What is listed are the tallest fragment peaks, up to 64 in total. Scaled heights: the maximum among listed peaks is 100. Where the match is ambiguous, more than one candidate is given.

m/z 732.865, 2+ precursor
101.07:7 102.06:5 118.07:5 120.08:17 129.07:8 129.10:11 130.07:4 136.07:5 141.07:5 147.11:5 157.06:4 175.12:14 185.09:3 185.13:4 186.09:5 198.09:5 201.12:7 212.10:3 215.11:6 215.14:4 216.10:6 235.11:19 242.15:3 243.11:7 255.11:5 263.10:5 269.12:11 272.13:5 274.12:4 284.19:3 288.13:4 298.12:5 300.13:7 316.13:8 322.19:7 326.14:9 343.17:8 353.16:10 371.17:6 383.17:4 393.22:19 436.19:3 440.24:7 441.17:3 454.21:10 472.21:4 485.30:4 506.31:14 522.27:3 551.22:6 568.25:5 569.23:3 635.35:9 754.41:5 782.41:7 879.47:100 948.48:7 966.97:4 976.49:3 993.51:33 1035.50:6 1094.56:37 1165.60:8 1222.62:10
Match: GAGGGATNPFEIAFR
Certainty: 99%
Formula: C65H97N19O20 | Share of listed intensity explained: 70% | Bonds covered: 13 of 14 | From protein: Elongation factor Ts, mitochondrial (EFTS, A0A176WAV9) | Protein positions: 452-466 | Observed mass: 1463.715 Da | Residues whose order the peaks leave open: G1-A2
Marked peaks: 175.12 y1 +R | 322.19 y2 +F | 393.22 y3 +A | 506.31 y4 +I | 635.35 y5 +E | 782.41 y6 +F | 879.47 y7 +P | 440.24 y7²⁺ | 993.51 y8 +N | 1094.56 y9 +T | 1165.60 y10 +A | 1222.62 y11 +G | 129.07 b2 +GA | 186.09 b3 +G | 243.11 b4 +G | 300.13 b5 +G | 371.17 b6 +A | 472.21 b7 +T | 976.49 y8-NH3 | 353.16 b6-H2O | 454.21 b7-H2O | 568.25 b8-H2O | 569.23 b8-NH3 | 101.07 a2 | 215.11 a4 | 272.13 a5 | 343.17 a6 | 185.13 IA internal | 198.09 TN-H2O internal | 212.10 NP internal | 216.10 TN internal | 102.06 immonium E | 120.08 immonium F

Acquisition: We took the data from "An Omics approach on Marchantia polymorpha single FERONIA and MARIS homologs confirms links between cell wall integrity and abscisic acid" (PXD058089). Derived from Marchantia polymorpha. Sample details: run type: fraction series; material: thallus with rhizoids; pooled conditions: Tak-1, Tak-2, Mpfer-1, Mpmri-1; extract: strong cation exchange fractionation; fraction: SCX fraction 6. The digest was prepared with trypsin. Spectra were recorded on Q Exactive Plus using HCD fragmentation.